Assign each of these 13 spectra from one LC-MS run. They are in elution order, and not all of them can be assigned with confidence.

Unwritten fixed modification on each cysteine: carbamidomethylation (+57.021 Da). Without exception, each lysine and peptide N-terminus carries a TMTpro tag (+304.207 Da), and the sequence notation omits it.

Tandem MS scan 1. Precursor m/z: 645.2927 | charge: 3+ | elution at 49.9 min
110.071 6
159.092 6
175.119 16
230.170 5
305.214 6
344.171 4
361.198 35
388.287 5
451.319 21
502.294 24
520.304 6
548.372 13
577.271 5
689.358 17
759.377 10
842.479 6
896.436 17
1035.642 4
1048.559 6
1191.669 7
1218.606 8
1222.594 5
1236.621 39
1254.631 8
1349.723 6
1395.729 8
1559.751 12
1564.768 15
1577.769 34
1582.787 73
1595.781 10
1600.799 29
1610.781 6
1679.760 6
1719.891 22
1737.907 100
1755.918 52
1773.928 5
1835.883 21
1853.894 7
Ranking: {"GAS(+79.97)PSRHS(+79.97)ISEWR": "moderate", "GASPS(+79.97)RHS(+79.97)ISEWR": "very weak"}
Same sequence; the site is what is uncertain.
Protein's organism: Rattus norvegicus
Annotated peaks (top candidate): 110.071 (imm(H)), 159.092 (imm(W)), 175.119 (y1), 305.214 (tag ion), 344.171 (y2-NH3), 361.198 (y2), 502.294 (b3-H3PO4), 577.271 (y4), 759.377 (y6-H3PO4), 842.479 (b6-H3PO4), 896.436 (y7-H3PO4), 1236.621 (y10-H3PO4)

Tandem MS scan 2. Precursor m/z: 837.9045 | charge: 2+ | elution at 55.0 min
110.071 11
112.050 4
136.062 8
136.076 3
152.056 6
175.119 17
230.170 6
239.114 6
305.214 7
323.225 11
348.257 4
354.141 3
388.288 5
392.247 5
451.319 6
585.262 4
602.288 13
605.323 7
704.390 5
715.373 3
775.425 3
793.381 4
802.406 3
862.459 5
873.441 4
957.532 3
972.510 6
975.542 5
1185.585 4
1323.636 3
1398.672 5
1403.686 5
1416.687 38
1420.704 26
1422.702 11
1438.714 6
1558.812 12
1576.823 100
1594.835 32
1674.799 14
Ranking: {"SSGS(+79.97)VASLPQSDR": "moderate", "SS(+79.97)GSVASLPQSDR": "very weak"}
Same sequence; the site is what is uncertain.
Protein's organism: Rattus norvegicus
Annotated peaks (top candidate): 175.119 (y1), 305.214 (tag ion), 392.247 (b1), 585.262 (y5-NH3), 602.288 (y5), 605.323 (b4-H3PO4), 704.390 (b5-H3PO4), 715.373 (y6), 775.425 (b6-H3PO4), 802.406 (y7), 862.459 (b7-H3PO4), 873.441 (y8), 972.510 (y9), 975.542 (b8-H3PO4), 1185.585 (y12-H3PO4), 1674.799 (parent)

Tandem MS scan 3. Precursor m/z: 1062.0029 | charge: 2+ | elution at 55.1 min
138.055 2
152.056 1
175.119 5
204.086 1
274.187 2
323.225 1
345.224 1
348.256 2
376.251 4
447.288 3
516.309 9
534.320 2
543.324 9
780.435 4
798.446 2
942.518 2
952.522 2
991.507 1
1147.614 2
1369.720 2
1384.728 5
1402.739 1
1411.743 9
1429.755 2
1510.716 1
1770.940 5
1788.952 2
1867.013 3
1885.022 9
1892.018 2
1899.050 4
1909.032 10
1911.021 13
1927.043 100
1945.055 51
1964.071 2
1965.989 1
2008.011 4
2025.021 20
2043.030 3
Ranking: {"AAS(+79.97)PYSQRPAS(+79.97)PTAVR": "strong", "AAS(+79.97)PYSQRPASPT(+79.97)AVR": "very weak", "AASPYS(+79.97)QRPAS(+79.97)PTAVR": "very weak"}
Same sequence; the site is what is uncertain.
Protein's organism: Rattus norvegicus
Annotated peaks (top candidate): 175.119 (y1), 274.187 (y2), 345.224 (y3), 348.256 (a1), 376.251 (b1), 447.288 (b2), 516.309 (b3-H3PO4), 543.324 (y5), 780.435 (y8-H3PO4), 991.507 (b7-H3PO4), 1147.614 (b8-H3PO4), 1411.743 (y13-H3PO4)

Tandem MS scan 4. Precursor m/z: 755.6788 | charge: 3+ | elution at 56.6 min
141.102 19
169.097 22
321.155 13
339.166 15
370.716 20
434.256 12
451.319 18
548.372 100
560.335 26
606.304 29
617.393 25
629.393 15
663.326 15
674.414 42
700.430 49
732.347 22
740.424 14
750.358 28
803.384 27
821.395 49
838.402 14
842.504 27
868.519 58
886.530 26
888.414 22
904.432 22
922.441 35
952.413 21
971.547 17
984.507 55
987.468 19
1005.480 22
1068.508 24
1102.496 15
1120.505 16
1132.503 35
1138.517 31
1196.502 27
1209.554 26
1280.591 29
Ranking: {"SVS(+79.97)PTVNPM(+15.99)STAM(+15.99)QNER": "strong", "S(+79.97)VSPTVNPM(+15.99)STAM(+15.99)QNER": "very weak"}
Same sequence; the site is what is uncertain.
Protein's organism: Rattus norvegicus
Annotated peaks (top candidate): 560.335 (b3-H3PO4), 838.402 (b5-H2O), 888.414 (y16-H3PO4²⁺), 952.413 (y8), 971.547 (b7-H3PO4), 1132.503 (y10-CH4SO), 1196.502 (y10)

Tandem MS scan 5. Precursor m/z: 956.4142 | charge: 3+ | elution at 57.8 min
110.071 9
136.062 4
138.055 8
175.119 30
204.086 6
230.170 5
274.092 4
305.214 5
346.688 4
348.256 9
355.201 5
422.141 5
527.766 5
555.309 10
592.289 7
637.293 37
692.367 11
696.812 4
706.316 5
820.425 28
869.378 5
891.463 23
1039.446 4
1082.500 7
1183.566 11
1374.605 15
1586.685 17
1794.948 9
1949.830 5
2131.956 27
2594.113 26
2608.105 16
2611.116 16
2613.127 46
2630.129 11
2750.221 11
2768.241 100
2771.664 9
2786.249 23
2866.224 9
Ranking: {"SYHQAYEPDYEGRYS(+79.97)PSYDR": "very strong"}
Annotated peaks: 110.071 (imm(H)), 175.119 (y1), 305.214 (tag ion), 346.688 (b3²⁺), 527.766 (b6²⁺), 555.309 (b2), 592.289 (b7²⁺), 637.293 (y5), 692.367 (b3), 706.316 (y6-H3PO4), 820.425 (b4), 869.378 (y7-H3PO4), 891.463 (b5), 1039.446 (y17-H3PO4²⁺), 1082.500 (y9-H3PO4), 1183.566 (b7), 1374.605 (y11-H3PO4), 1586.685 (y13-H3PO4), 1949.830 (y16-H3PO4)

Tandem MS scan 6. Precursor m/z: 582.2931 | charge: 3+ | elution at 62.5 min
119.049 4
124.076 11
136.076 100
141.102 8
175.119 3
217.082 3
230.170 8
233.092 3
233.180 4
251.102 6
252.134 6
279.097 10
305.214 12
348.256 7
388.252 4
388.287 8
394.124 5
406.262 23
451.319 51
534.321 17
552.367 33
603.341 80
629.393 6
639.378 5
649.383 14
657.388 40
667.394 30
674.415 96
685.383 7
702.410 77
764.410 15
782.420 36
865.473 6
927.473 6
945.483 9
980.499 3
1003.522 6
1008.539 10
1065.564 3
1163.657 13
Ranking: {"TQS(+79.97)VYDDTK": "very strong"}
Annotated peaks: 136.076 (imm(Y)), 217.082 (internal-DT), 251.102 (internal-YD-CO), 279.097 (internal-YD), 305.214 (tag ion), 394.124 (internal-YDD), 406.262 (b1), 451.319 (y1), 534.321 (b2), 552.367 (y2), 603.341 (b3-H3PO4), 649.383 (y3-H2O), 667.394 (y3), 702.410 (b4-H3PO4), 764.410 (y4-H2O), 782.420 (y4), 865.473 (b5-H3PO4), 927.473 (y5-H2O), 945.483 (y5), 980.499 (b6-H3PO4)

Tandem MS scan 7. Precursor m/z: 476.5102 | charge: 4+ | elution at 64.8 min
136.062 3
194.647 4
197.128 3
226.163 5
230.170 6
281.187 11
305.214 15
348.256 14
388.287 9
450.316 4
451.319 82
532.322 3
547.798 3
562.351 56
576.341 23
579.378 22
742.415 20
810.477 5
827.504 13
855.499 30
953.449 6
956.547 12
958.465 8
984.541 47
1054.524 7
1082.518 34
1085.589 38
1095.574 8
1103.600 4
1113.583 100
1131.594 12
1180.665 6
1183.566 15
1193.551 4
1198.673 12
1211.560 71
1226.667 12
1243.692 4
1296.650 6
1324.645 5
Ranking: {"RDPS(+79.97)LEEIQK": "very strong"}
Protein's organism: Rattus norvegicus
Annotated peaks: 226.163 (y1²⁺), 305.214 (tag ion), 451.319 (y1), 532.322 (y6²⁺), 562.351 (y2-NH3), 576.341 (b2), 579.378 (y2), 742.415 (b4-H3PO4), 855.499 (b5-H3PO4), 984.541 (b6-H3PO4), 1054.524 (a6), 1082.518 (b6), 1113.583 (b7-H3PO4), 1183.566 (a7), 1193.551 (b7-H2O), 1211.560 (b7), 1226.667 (b8-H3PO4), 1296.650 (a8), 1324.645 (b8)

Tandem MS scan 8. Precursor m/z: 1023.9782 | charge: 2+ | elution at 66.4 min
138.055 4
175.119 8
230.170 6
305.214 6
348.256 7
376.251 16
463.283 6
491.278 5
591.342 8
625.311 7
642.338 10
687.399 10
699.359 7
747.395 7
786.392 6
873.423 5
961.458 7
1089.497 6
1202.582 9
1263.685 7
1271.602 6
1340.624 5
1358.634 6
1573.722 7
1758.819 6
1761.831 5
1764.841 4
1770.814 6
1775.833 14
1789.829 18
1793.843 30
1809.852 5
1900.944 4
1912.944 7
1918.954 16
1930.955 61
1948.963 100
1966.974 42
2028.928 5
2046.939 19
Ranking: {"ASQSS(+79.97)LESSSGPPCIR": "strong", "ASQS(+79.97)SLESSSGPPCIR": "very weak"}
Same sequence; the site is what is uncertain.
Protein's organism: Rattus norvegicus
Annotated peaks (top candidate): 175.119 (y1), 305.214 (tag ion), 348.256 (a1), 376.251 (b1), 463.283 (b2), 591.342 (b3), 625.311 (y5-NH3), 642.338 (y5), 699.359 (y6), 747.395 (b5-H3PO4), 786.392 (y7), 873.423 (y8), 1089.497 (y10), 1202.582 (y11), 1271.602 (y12-H3PO4), 1358.634 (y13-H3PO4), 1573.722 (y15-H3PO4), 2046.939 (parent)

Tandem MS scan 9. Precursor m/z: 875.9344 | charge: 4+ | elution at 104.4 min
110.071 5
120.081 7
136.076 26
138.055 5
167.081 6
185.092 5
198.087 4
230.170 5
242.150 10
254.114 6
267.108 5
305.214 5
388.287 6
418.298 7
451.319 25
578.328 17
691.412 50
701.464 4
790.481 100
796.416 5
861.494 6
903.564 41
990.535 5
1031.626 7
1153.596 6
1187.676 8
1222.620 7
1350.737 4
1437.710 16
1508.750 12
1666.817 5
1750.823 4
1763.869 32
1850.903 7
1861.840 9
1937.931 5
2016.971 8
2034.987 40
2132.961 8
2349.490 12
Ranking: {"LCLVLQSSYPSSPSAASQS(+79.97)YECLHK": "strong", "LCLVLQSSYPSSPSAAS(+79.97)QSYECLHK": "very weak"}
Same sequence; the site is what is uncertain.
Protein's organism: Rattus norvegicus
Annotated peaks (top candidate): 110.071 (imm(H)), 136.076 (imm(Y)), 167.081 (internal-PS-H2O), 185.092 (internal-PS), 242.150 (internal-LQ), 305.214 (tag ion), 418.298 (b1), 451.319 (y1), 578.328 (b2), 691.412 (b3), 701.464 (y3), 790.481 (b4), 861.494 (y4), 903.564 (b5), 990.535 (y5), 1031.626 (b6), 1153.596 (y6), 1187.676 (b8-H2O), 1222.620 (y7-H3PO4), 1350.737 (b9-H2O), 1437.710 (y9-H3PO4), 1508.750 (y10-H3PO4), 1666.817 (y12-H3PO4), 1763.869 (y13-H3PO4), 1850.903 (y14-H3PO4), 1861.840 (y13), 1937.931 (y15-H3PO4), 2034.987 (y16-H3PO4), 2132.961 (y16)

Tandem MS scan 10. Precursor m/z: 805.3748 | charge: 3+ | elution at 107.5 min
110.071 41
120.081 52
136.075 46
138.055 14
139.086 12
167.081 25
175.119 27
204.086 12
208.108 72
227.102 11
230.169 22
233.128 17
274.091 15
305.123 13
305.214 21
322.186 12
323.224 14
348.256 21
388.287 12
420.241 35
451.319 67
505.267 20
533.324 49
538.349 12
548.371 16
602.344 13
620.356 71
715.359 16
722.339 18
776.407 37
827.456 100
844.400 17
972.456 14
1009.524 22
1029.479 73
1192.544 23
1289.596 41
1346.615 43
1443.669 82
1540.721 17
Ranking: {"DLSSS(+79.97)PPGPYGQEMYVFR": "moderate", "DLSS(+79.97)SPPGPYGQEMYVFR": "very weak"}
Same sequence; the site is what is uncertain.
Protein's organism: Rattus norvegicus
Annotated peaks (top candidate): 120.081 (imm(F)), 136.075 (imm(Y)), 175.119 (y1), 305.214 (tag ion), 322.186 (y2), 420.241 (b1), 533.324 (b2), 602.344 (b3-H2O), 620.356 (b3), 715.359 (y5), 722.339 (y12²⁺), 776.407 (b5-H3PO4), 844.400 (y6), 972.456 (y7), 1029.479 (y8), 1192.544 (y9), 1289.596 (y10), 1346.615 (y11), 1443.669 (y12), 1540.721 (y13)

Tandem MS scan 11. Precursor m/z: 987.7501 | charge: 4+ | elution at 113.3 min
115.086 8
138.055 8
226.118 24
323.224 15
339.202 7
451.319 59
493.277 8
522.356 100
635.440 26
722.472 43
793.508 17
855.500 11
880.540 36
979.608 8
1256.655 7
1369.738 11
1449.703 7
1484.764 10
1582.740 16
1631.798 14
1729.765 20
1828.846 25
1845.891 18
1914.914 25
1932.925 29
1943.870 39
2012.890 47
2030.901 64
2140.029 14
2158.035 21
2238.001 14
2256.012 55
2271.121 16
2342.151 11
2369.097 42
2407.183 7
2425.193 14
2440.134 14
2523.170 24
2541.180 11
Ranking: {"HLSNVSS(+79.97)TGSIDM(+15.99)VDSPQLATLADEVSASLAK": "very weak", "HLSNVS(+79.97)STGSIDM(+15.99)VDSPQLATLADEVSASLAK": "very weak", "HLSNVSSTGS(+79.97)IDM(+15.99)VDSPQLATLADEVSASLAK": "very weak", "HLSNVSST(+79.97)GSIDM(+15.99)VDSPQLATLADEVSASLAK": "very weak"}
Same sequence; the site is what is uncertain.
Annotated peaks (top candidate): 226.118 (internal-PQ), 339.202 (internal-PQL), 451.319 (y1), 522.356 (y2), 635.440 (y3), 722.472 (y4), 793.508 (y5), 855.500 (b5), 880.540 (y6), 979.608 (y7), 1256.655 (b10-H3PO4), 1369.738 (b11-H3PO4), 1449.703 (b11-H2O), 1484.764 (b12-H3PO4), 1582.740 (b12), 1631.798 (b13-H3PO4), 1729.765 (b13), 1828.846 (b14), 1845.891 (b15-H3PO4), 1932.925 (b16-H3PO4), 1943.870 (b15), 2012.890 (b16-H2O), 2030.901 (b16), 2158.035 (b18-H3PO4), 2238.001 (b18-H2O), 2256.012 (b18), 2271.121 (b19-H3PO4), 2342.151 (b20-H3PO4), 2369.097 (b19), 2440.134 (b20), 2523.170 (b21-H2O), 2541.180 (b21)

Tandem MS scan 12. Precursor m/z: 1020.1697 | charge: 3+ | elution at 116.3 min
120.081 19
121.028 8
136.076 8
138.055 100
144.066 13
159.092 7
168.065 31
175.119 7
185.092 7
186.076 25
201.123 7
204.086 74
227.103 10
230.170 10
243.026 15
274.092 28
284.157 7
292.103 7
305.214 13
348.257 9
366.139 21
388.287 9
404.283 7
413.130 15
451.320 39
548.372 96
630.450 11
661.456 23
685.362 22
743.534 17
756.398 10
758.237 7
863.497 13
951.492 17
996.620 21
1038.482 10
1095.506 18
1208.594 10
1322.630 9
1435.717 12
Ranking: {"TDFS(+79.97)WDGINLSMEDTTSILPK": "moderate", "T(+79.97)DFSWDGINLSMEDTTSILPK": "very weak"}
Same sequence; the site is what is uncertain.
Protein's organism: Rattus norvegicus
Annotated peaks (top candidate): 120.081 (imm(F)), 159.092 (imm(W)), 305.214 (tag ion), 451.320 (y1), 548.372 (y2), 661.456 (y3), 1038.482 (b6-H3PO4), 1095.506 (b7-H3PO4), 1208.594 (b8-H3PO4), 1322.630 (b9-H3PO4), 1435.717 (b10-H3PO4)

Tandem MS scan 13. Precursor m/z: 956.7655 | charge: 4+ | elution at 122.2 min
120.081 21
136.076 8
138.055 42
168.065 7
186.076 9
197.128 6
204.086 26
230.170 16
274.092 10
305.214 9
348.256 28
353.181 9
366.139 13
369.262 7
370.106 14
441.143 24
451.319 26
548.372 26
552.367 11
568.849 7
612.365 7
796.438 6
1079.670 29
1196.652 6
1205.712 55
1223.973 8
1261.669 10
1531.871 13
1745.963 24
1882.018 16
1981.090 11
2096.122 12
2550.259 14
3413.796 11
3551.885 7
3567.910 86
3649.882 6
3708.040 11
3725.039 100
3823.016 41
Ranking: {"KLGGDGS(+79.97)PTQVDVSQFGSFKEDTK": "weak", "KLGGDGSPT(+79.97)QVDVSQFGSFKEDTK": "weak"}
Same sequence; the site is what is uncertain.
Protein's organism: Rattus norvegicus
Annotated peaks (top candidate): 120.081 (imm(F)), 305.214 (tag ion), 369.262 (b1²⁺), 451.319 (y1), 552.367 (y2), 568.849 (b6²⁺), 796.438 (y4), 1079.670 (b5), 1205.712 (b7-H3PO4), 1531.871 (b10-H3PO4), 1745.963 (b12-H3PO4), 1882.018 (y11), 1981.090 (y12), 2096.122 (y13)

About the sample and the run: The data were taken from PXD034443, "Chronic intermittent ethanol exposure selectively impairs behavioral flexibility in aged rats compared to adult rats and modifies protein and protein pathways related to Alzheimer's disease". Source organism: Rattus norvegicus. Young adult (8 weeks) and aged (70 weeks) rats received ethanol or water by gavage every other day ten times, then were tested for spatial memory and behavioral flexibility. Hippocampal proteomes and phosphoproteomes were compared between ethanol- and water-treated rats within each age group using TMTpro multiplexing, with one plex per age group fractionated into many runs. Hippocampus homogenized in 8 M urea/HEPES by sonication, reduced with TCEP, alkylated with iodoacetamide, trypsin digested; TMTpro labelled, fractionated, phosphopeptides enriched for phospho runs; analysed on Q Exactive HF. Peptides were generated by digestion with trypsin. Acquired on Q Exactive HF.